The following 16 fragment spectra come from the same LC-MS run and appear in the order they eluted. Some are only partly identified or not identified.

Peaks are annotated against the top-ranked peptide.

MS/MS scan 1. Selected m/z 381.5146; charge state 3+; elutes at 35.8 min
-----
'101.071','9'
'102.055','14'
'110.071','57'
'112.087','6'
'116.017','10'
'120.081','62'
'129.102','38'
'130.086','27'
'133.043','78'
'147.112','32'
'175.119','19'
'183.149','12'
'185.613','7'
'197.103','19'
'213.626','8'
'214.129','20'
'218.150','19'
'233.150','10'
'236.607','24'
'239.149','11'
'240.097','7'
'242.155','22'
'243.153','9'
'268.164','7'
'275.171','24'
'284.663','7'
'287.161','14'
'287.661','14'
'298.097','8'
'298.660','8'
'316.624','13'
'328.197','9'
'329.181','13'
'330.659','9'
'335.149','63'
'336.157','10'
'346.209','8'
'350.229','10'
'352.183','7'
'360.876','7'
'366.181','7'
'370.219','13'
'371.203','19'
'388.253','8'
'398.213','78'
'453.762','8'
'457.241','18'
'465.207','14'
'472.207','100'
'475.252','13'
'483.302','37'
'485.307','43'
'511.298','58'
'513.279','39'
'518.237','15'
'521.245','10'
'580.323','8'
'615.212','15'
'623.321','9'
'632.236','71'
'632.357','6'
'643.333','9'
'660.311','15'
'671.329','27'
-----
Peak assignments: {"175.12": "y1", "335.15": "y2", "472.21": "y3", "236.61": "y3 2+", "632.24": "y4", "316.62": "y4 2+", "465.21": "y7 2+", "214.13": "b2", "398.21": "b4", "511.30": "b5", "671.33": "b6", "615.21": "y4-NH3", "197.10": "b2-NH3", "370.22": "a4", "483.30": "a5", "643.33": "a6", "298.10": "int C(cam)H", "110.07": "imm(H)", "112.09": "imm(R-NH3)", "133.04": "imm(C(cam))"}
Call: GRPSIC(cam)HC(cam)R (prob. 99%)
Mods: carbamidomethylation on C6 and carbamidomethylation on C8 | Elemental formula: C44H75N19O13S2 | Bond coverage: 6 of 8 | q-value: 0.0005 | Observed mass: 1141.522 Da

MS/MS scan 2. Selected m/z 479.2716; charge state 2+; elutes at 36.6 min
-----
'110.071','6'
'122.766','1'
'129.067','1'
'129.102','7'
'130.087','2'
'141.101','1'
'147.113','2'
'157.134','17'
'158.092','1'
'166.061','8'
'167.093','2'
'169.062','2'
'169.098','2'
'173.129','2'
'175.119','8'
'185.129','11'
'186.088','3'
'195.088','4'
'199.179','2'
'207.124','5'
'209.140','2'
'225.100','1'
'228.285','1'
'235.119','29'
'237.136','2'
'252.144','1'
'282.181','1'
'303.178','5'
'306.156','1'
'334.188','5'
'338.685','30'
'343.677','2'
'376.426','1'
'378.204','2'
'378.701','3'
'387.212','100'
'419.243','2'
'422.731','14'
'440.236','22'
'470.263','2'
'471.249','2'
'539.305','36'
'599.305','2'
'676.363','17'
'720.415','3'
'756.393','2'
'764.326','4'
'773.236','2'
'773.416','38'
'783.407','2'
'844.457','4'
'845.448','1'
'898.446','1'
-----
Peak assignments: {"175.12": "y1", "303.18": "y2", "440.24": "y3", "539.31": "y4", "676.36": "y5", "338.69": "y5 2+", "773.42": "y6", "387.21": "y6 2+", "844.46": "y7", "422.73": "y7 2+", "185.13": "b2", "282.18": "b3", "419.24": "b4", "158.09": "y1-NH3", "756.39": "y6-NH3", "378.70": "y6-NH3 2+", "157.13": "a2", "470.26": "p-H2O 2+", "141.10": "int AP-CO", "169.10": "int AP", "207.12": "int PH-CO", "209.14": "int HV-CO", "235.12": "int PH", "237.14": "int HV", "306.16": "int APH", "334.19": "int PHV", "471.25": "int PHVH", "599.31": "int PHVHQ", "110.07": "imm(H)"}
Call: IAPHVHQR (prob. 99%)
Mods: none | Elemental formula: C42H68N16O10 | Bond coverage: 7 of 7 | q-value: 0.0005 | Observed mass: 956.529 Da

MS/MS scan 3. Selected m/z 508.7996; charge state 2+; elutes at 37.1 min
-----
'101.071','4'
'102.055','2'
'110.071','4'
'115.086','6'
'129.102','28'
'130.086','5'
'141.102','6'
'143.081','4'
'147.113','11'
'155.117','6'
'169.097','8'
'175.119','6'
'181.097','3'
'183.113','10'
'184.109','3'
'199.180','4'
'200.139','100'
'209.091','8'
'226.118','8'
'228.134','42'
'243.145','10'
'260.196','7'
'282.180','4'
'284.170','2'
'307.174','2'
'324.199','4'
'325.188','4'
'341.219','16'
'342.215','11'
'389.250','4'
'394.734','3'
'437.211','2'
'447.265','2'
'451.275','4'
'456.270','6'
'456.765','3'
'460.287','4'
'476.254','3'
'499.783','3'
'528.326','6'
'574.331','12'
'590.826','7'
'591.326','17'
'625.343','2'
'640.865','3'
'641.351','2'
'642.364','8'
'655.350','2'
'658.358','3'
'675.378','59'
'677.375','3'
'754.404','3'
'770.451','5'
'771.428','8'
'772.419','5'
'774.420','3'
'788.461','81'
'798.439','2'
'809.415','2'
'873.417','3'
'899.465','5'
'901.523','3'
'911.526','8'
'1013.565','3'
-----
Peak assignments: {"147.11": "y1", "389.25": "y4", "460.29": "y5", "574.33": "y6", "675.38": "y7", "788.46": "y8", "394.73": "y8 2+", "451.28": "y9 2+", "228.13": "b2", "341.22": "b3", "129.10": "y1-H2O", "130.09": "y1-NH3", "770.45": "y8-H2O", "771.43": "y8-NH3", "200.14": "a2", "499.78": "p-NH3 2+", "243.15": "int GGK"}
Call: NLLTNAGGKK picked at isotope +1 (prob. 99%)
Mods: none | Elemental formula: C43H78N14O14 | Bond coverage: 7 of 9 | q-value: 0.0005 | Observed mass: 1015.585 Da (M+1 peak)

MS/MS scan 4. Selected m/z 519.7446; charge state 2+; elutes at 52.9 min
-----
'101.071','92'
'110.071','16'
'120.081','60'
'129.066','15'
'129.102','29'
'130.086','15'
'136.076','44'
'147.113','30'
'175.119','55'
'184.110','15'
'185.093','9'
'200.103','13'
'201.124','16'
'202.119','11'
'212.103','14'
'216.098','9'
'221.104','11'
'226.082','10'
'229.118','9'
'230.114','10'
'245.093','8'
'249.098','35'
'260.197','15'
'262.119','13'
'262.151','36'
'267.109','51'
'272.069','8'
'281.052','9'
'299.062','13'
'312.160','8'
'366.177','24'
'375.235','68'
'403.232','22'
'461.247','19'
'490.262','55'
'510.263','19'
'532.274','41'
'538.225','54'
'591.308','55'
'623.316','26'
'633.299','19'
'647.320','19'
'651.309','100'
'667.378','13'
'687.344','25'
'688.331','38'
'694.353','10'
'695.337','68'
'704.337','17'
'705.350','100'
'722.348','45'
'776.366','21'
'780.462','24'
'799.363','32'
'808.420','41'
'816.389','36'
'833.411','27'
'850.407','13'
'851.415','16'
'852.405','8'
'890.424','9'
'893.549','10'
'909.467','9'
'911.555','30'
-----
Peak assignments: {"175.12": "y1", "461.25": "y4", "647.32": "y5", "776.37": "y6", "890.42": "y7", "262.12": "b2", "245.09": "b2-NH3", "120.08": "imm(F)"}
Call: FNEWNATR picked at isotope +1 (prob. 85%)
Mods: none | Elemental formula: C46H64N14O14 | Bond coverage: 5 of 7 | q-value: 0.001 | Observed mass: 1037.475 Da (M+1 peak)

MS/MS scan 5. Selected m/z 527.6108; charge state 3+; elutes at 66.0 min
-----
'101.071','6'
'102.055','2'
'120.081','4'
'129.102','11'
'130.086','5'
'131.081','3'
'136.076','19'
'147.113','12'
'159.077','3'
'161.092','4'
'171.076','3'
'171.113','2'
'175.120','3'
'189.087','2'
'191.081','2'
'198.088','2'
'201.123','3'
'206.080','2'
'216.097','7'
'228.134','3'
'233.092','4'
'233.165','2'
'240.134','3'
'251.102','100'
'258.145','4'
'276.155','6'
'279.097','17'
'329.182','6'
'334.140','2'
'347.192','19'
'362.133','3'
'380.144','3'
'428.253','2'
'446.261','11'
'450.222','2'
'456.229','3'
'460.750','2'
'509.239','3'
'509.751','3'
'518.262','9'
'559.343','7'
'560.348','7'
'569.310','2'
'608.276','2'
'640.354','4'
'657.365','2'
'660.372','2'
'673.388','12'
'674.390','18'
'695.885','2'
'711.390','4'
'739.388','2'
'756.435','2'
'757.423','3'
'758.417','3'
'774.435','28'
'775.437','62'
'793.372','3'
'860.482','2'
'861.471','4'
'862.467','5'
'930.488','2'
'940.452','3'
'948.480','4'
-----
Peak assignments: {"175.12": "y1", "456.23": "y3", "569.31": "y4", "640.35": "y5", "711.39": "y6", "159.08": "b2", "276.16": "y4-H2O 2+", "347.19": "y6-H2O 2+", "460.75": "y8-H2O 2+", "518.26": "y9-H2O 2+", "131.08": "a2", "101.07": "imm(Q)"}
Call: ASQLQDNLAALSH(cam)R (prob. 40%); or TSPYAFQGLGLEGLK (prob. 20%)
Different peptides fit this precursor.
Observed mass: 1579.811 Da

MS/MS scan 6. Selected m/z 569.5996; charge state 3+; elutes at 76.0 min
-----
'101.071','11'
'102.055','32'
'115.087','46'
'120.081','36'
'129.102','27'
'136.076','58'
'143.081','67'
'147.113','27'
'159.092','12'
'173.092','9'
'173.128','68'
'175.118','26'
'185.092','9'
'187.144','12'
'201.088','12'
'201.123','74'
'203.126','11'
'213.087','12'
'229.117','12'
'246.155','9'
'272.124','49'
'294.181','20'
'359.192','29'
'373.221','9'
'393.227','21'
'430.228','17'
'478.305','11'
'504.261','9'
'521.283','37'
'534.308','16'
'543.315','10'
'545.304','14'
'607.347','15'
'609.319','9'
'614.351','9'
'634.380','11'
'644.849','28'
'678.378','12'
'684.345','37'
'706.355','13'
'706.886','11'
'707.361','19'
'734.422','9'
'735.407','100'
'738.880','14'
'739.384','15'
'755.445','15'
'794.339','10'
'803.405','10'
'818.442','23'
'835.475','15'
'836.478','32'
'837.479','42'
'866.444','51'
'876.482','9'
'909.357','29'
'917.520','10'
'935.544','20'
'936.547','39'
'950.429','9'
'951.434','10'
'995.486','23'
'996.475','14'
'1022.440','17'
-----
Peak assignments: {"175.12": "y1", "246.16": "y2", "393.23": "y3", "521.28": "y4", "684.35": "y5", "909.36": "b8", "1022.44": "b9", "504.26": "y4-NH3", "143.08": "b3-H2O 2+", "101.07": "imm(Q)", "120.08": "imm(F)", "136.08": "imm(Y)"}
Call: KSSFNDDDLYQFAR picked at isotope +1 (prob. 99%)
Mods: none | Elemental formula: C75H108N20O26 | Bond coverage: 6 of 13 | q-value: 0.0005 | Observed mass: 1705.777 Da (M+1 peak)

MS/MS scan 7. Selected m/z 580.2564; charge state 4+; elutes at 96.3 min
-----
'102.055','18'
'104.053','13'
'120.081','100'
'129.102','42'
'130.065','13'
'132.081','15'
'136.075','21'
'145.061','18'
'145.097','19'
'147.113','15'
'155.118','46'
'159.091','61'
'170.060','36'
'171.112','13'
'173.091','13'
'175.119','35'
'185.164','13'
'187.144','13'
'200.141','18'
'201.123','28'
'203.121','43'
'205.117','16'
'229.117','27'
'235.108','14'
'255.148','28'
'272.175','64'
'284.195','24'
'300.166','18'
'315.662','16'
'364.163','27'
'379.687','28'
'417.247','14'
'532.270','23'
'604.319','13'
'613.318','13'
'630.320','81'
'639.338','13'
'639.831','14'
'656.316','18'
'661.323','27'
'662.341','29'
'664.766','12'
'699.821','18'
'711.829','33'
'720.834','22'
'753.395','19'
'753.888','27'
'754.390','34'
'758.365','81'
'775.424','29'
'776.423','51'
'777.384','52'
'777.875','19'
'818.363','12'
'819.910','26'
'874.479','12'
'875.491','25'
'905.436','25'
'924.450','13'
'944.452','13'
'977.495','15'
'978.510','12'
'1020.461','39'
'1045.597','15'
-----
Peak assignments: {"147.11": "y1", "699.82": "y13 2+", "145.06": "b2", "129.10": "y1-H2O", "102.06": "imm(E)"}
Call: SGETEDSTIADLAVATNC(cam)GQIK plus a calcium ion in place of two protons (+37.947 Da), site not determined (prob. 25%)
Observed mass: 2316.996 Da

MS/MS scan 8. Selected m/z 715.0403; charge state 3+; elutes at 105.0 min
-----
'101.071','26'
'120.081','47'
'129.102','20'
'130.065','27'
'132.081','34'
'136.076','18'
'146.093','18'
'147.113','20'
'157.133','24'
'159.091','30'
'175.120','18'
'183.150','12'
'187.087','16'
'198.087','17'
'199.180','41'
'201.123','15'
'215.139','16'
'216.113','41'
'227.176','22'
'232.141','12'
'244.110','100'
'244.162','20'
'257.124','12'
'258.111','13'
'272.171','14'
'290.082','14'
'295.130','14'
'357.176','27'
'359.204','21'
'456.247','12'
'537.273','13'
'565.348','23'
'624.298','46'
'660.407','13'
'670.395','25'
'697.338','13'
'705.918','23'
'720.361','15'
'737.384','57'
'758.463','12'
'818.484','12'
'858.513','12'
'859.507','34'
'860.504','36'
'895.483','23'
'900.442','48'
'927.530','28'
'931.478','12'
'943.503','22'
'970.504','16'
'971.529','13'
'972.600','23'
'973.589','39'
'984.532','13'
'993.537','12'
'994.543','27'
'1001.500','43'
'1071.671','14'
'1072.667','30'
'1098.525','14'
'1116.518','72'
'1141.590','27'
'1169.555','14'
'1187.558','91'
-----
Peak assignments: {"175.12": "y1", "720.36": "y6", "970.50": "y8", "157.13": "a2", "120.08": "imm(F)"}
Call: IAPPLFDAM(ox)TVHLVETSER picked at isotope +1 (prob. 30%)
Observed mass: 2142.099 Da (M+1 peak)

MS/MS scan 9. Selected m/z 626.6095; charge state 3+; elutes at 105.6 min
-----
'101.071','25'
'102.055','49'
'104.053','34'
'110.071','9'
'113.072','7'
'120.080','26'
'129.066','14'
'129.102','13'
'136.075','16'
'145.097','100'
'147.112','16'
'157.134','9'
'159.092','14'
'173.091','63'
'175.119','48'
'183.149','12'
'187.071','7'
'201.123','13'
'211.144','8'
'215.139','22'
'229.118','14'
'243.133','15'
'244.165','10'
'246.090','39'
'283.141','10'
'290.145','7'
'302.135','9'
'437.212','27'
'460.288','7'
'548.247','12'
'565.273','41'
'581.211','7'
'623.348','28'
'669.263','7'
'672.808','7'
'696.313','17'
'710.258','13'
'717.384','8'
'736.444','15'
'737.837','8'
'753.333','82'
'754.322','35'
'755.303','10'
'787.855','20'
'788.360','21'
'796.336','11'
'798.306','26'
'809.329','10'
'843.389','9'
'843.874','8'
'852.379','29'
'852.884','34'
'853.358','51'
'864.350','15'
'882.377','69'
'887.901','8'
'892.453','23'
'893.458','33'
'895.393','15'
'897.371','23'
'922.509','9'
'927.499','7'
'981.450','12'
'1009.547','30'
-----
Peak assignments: {"175.12": "y1", "290.15": "y2", "437.21": "y3", "565.27": "y4", "283.14": "y4 2+", "696.31": "y5", "753.33": "y6", "882.38": "y7", "981.45": "y8", "853.36": "y14 2+", "173.09": "b2", "302.14": "b3", "669.26": "b6", "798.31": "b7", "897.37": "b8", "548.25": "y4-NH3", "864.35": "y7-H2O", "145.10": "a2", "187.07": "int EG", "201.12": "int EV-CO", "215.14": "int LE-CO", "229.12": "int EV", "243.13": "int LE", "101.07": "imm(Q)", "102.06": "imm(E)", "104.05": "imm(M)", "120.08": "imm(F)"}
Call: TAETELEVVEGMQFDR + an aluminium ion in place of three protons (+23.958 Da) (site open) (prob. 90%)
Observed mass: 1876.807 Da

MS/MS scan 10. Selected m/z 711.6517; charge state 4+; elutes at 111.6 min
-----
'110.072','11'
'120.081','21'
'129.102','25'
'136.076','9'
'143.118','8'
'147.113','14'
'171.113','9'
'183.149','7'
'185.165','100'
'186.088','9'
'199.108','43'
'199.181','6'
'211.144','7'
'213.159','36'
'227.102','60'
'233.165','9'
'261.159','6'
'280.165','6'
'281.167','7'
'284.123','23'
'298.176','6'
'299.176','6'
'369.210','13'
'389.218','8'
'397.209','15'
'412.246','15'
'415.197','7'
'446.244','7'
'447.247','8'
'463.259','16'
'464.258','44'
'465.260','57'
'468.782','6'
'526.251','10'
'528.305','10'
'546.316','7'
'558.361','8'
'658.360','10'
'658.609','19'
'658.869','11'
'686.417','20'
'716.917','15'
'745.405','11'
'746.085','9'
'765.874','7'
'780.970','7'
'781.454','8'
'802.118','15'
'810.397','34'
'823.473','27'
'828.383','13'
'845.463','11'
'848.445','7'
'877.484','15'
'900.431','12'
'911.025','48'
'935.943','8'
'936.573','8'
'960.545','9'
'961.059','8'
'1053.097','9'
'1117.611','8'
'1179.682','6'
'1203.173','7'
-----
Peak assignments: {"147.11": "y1", "558.36": "y6", "686.42": "y7", "823.47": "y8", "412.25": "y8 2+", "936.57": "y9", "468.78": "y9 2+", "1179.68": "y12", "716.92": "y15 2+", "780.97": "y16 2+", "911.03": "y18 2+", "960.55": "y19 2+", "1053.10": "y21 2+", "1117.61": "y22 2+", "745.41": "y22 3+", "802.12": "y24 3+", "877.48": "y26 3+", "658.36": "y26 4+", "213.16": "b2", "129.10": "y1-H2O", "185.17": "a2", "186.09": "int AGG", "284.12": "int PEG", "389.22": "int PYK", "397.21": "int PEGI", "526.25": "int PEGIE", "110.07": "imm(H)", "136.08": "imm(Y)", "658.61": "y26 4+ isotope"}
Call: LVPEGIEGQVPYKGPVSGVIHQLAGGLK picked at isotope +1 (prob. 95%)
Mods: none | Elemental formula: C130H212N34O37 | Bond coverage: 14 of 27 | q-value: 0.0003 | Observed mass: 2842.578 Da (M+1 peak)

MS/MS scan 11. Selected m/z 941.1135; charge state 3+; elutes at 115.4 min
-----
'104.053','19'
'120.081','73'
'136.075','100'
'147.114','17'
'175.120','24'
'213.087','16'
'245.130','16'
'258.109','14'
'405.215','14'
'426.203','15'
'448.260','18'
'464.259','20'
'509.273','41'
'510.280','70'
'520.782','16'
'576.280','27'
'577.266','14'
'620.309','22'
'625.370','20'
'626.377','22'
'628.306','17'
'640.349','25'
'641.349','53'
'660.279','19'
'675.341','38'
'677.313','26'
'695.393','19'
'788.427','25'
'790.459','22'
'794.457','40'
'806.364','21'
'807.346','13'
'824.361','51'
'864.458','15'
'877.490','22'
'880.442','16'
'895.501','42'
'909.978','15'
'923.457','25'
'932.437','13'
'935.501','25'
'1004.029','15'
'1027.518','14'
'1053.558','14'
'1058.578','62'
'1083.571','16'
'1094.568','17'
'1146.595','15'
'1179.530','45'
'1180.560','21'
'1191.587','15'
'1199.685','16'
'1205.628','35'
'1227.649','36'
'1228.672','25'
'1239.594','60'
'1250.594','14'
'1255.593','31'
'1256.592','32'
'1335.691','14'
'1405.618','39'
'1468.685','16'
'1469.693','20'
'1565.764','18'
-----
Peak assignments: {"147.11": "y1", "448.26": "y4", "864.46": "y8", "1027.52": "y9", "1239.59": "y11", "620.31": "y11 2+", "1468.69": "y14", "258.11": "b3", "695.39": "b7", "794.46": "b8", "895.50": "b9", "1058.58": "b10", "1205.63": "b11", "877.49": "b9-H2O", "520.78": "b10-H2O 2+", "104.05": "imm(M)", "120.08": "imm(F)", "136.08": "imm(Y)", "1469.69": "y14 isotope"}
Call: AEGRPALVTYFM(ox)GGDPDYDTSLGIMK picked at isotope +1 (prob. 85%)
Mods: oxidation on M12 | Elemental formula: C124H190N30O41S2 | Bond coverage: 12 of 25 | Observed mass: 2820.319 Da (M+1 peak)

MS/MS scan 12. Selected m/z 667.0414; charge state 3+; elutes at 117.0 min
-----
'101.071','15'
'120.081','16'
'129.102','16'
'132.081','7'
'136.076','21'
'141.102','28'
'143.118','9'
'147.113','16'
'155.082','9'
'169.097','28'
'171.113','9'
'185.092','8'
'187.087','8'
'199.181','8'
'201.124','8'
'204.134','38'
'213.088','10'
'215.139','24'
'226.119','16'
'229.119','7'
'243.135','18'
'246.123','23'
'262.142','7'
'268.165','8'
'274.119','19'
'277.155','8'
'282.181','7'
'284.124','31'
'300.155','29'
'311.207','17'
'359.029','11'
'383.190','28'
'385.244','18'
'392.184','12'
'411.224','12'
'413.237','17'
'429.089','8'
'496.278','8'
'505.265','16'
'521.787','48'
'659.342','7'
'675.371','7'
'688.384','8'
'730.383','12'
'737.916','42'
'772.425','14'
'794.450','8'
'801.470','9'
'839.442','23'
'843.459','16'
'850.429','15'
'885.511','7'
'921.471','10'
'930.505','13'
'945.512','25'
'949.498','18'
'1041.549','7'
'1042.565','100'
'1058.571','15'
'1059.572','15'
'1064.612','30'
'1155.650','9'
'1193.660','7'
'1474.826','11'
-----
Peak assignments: {"147.11": "y1", "204.13": "y2", "945.51": "y8", "1042.57": "y9", "521.79": "y9 2+", "1155.65": "y10", "169.10": "b2", "226.12": "b3", "730.38": "b7", "843.46": "b8", "129.10": "y1-H2O", "141.10": "a2", "268.17": "int PGI", "383.19": "int PGID", "392.18": "int DIY", "496.28": "int PGIDI", "505.27": "int IDIY", "659.34": "int PGIDIY", "136.08": "imm(Y)"}
Call: APGIDIYLLPPIRYPDGK picked at isotope +1 (prob. 90%)
Mods: none | Elemental formula: C95H148N22O25 | Bond coverage: 8 of 17 | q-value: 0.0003 | Observed mass: 1998.102 Da (M+1 peak)

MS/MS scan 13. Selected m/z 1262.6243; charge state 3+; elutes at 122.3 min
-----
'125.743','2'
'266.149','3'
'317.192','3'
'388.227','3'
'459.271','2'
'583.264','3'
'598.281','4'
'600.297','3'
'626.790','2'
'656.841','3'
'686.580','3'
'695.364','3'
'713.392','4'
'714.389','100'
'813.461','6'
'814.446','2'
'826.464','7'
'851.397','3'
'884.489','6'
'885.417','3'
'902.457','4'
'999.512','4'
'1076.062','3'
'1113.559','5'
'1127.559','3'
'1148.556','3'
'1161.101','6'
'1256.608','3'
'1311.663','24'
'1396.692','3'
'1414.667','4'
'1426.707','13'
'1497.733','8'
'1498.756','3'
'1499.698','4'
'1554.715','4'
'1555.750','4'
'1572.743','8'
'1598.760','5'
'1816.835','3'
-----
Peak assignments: {"317.19": "y3", "388.23": "y4", "459.27": "y5", "714.39": "y8", "813.46": "y9", "884.49": "y10", "999.51": "y11", "1113.56": "y12", "1311.66": "y14", "1426.71": "y15", "1497.73": "y16", "1598.76": "y17", "600.30": "b6", "713.39": "b7", "826.46": "b8", "1127.56": "b11", "1256.61": "b12", "1414.67": "b14", "1572.74": "b16", "583.26": "b6-NH3", "695.36": "b7-H2O", "1554.72": "b16-H2O", "598.28": "int PTNDAV"}
Call: IQTADALIDDAESAGTPVSIAFTADPTNDAVPGTAAAAR picked at isotope +1 (prob. 99%)
Mods: none | Elemental formula: C161H258N44O61 | Bond coverage: 19 of 38 | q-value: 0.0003 | Observed mass: 3784.851 Da (M+1 peak)

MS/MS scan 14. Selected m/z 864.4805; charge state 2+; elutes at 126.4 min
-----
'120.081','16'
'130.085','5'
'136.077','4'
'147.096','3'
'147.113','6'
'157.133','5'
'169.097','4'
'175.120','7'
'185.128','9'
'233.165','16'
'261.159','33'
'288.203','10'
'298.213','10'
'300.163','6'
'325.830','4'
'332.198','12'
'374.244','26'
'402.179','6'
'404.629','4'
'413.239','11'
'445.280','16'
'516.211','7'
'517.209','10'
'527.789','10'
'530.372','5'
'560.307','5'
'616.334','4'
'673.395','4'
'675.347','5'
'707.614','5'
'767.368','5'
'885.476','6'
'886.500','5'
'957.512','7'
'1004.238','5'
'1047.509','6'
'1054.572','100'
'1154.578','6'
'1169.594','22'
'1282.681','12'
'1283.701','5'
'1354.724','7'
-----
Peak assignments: {"175.12": "y1", "288.20": "y2", "616.33": "y6", "957.51": "y9", "1054.57": "y10", "527.79": "y10 2+", "1169.59": "y11", "1282.68": "y12", "261.16": "b2", "374.24": "b3", "445.28": "b4", "673.40": "b6", "233.17": "a2", "157.13": "int LA-CO", "185.13": "int LA", "298.21": "int LLA", "413.24": "int LALD", "120.08": "imm(F)"}
Call: FLLALDPPMLAAADLR picked at isotope +1 (prob. 50%); or FLIALDPPMLAAADLR picked at isotope +1 (prob. 50%)
I/L variants: identical fragment masses.
Observed mass: 1726.946 Da (M+1 peak)

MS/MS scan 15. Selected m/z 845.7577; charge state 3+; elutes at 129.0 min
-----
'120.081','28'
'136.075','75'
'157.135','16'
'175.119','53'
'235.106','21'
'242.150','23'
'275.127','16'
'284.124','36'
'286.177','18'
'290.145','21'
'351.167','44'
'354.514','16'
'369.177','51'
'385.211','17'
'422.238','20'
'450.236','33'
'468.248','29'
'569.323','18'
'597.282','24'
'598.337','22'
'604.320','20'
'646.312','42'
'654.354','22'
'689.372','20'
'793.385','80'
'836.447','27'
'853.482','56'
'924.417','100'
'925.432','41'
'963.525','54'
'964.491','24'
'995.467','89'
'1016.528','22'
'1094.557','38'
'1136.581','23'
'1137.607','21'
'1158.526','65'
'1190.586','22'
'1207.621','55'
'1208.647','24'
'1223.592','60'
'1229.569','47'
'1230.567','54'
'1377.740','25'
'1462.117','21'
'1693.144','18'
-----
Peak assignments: {"175.12": "y1", "290.15": "y2", "646.31": "y5", "793.39": "y6", "924.42": "y7", "995.47": "y8", "1158.53": "y9", "1229.57": "y10", "853.48": "b9", "1136.58": "b12", "1207.62": "b13", "1377.74": "b15", "925.43": "y17-H2O 2+", "836.45": "b9-NH3", "1190.59": "b13-NH3", "235.11": "int AY", "242.15": "int AVA", "284.12": "int PGE", "385.21": "int N(deam)GVL", "120.08": "imm(F)", "136.08": "imm(Y)", "1230.57": "y10 isotope"}
Call: VN(deam)GVLLANAPGEAVAYAMFNLEDR (prob. 80%); or VNGVLLAN(deam)APGEAVAYAMFNLEDR (prob. 10%)
The peaks do not settle the modification site.
Observed mass: 2534.251 Da

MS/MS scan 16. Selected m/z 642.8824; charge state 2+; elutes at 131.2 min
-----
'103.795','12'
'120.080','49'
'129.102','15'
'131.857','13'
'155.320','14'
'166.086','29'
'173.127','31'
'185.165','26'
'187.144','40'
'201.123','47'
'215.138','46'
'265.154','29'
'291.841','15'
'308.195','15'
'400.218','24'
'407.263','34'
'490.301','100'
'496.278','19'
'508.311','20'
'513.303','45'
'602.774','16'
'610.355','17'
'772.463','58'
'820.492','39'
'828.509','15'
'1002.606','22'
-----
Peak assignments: {"166.09": "y1", "265.15": "y2", "772.46": "y7", "215.14": "b2", "400.22": "b4", "513.30": "b5", "610.36": "b6", "820.49": "b8", "496.28": "b5-NH3", "1002.61": "b10-H2O", "187.14": "a2", "173.13": "int VT-CO", "201.12": "int VT", "308.20": "int LPP", "407.26": "int PPLV", "508.31": "int PPLVT", "120.08": "imm(F)"}
Call: TLANLPPLVTVF (prob. 99%)
Mods: none | Elemental formula: C62H101N13O16 | Bond coverage: 7 of 11 | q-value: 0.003 | Observed mass: 1283.750 Da

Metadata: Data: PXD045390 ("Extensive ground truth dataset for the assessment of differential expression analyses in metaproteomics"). Proteolysis was carried out with trypsin. Setup: Orbitrap Exploris 480, HCD.